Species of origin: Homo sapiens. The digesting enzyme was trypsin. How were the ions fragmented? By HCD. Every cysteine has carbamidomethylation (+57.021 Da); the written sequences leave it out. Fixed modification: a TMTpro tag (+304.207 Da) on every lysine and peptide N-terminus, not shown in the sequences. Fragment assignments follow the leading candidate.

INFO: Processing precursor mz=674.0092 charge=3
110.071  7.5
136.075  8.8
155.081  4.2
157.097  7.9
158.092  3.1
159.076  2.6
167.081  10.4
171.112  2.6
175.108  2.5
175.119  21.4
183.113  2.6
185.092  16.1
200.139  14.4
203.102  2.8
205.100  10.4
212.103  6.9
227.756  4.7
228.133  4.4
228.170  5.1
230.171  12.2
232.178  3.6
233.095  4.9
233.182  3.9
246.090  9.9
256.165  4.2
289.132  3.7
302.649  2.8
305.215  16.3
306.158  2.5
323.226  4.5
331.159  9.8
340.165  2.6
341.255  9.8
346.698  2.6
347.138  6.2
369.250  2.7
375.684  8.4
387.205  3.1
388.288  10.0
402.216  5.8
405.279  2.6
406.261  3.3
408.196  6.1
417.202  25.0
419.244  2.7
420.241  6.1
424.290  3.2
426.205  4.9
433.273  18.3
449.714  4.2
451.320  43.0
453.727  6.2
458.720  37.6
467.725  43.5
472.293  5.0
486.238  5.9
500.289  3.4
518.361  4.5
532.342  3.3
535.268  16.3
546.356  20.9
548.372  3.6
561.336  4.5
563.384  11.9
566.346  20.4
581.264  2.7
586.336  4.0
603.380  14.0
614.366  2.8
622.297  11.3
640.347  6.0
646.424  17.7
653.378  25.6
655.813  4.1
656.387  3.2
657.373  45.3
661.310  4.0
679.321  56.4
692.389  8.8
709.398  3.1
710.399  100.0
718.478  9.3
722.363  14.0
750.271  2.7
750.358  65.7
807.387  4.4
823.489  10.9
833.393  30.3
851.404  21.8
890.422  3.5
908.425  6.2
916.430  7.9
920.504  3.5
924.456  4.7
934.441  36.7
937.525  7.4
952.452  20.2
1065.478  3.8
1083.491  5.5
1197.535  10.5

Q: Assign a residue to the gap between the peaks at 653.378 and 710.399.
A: A gap of 57.021 fits glycine (G), residue mass 57.021.

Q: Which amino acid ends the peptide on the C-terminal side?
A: K (lysine).

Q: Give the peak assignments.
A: 710.399 = y4, 750.358 = b5, 679.321 = b4, 451.320 = y1, 934.441 = b7-H2O, 833.393 = b6-H2O, 653.378 = y3, 851.404 = b6, 566.346 = y2, 952.452 = b7, 535.268 = b2, 305.215 = cleaved tag, 185.092 = internal TT-H2O, 200.139 = internal NI-CO, 722.363 = a5, 622.297 = b3, 823.489 = y5, 1197.535 = b9, 205.100 = internal TM-CO, 246.090 = internal MN, 331.159 = internal GATT, 692.389 = y4-H2O, 937.525 = y6, 347.138 = internal TMN, 420.241 = b1, 1083.491 = b8, 233.095 = internal TM, 924.456 = a7, 228.133 = internal NI, 661.310 = b4-H2O, 1065.478 = b8-H2O, 920.504 = y6-NH3, 203.102 = internal TT, 346.698 = y4-H2O^2, 171.112 = internal IG, 175.108 = internal TT-CO

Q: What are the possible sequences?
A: DDSGATTMNIGSDK 0.99

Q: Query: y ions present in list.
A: y1, y2, y3, y4, y5 and y6.

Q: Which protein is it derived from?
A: Coiled-coil domain-containing protein 43 (CCDC43, Q96MW1), residues 149 to 162.

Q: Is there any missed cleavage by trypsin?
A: Count: 0.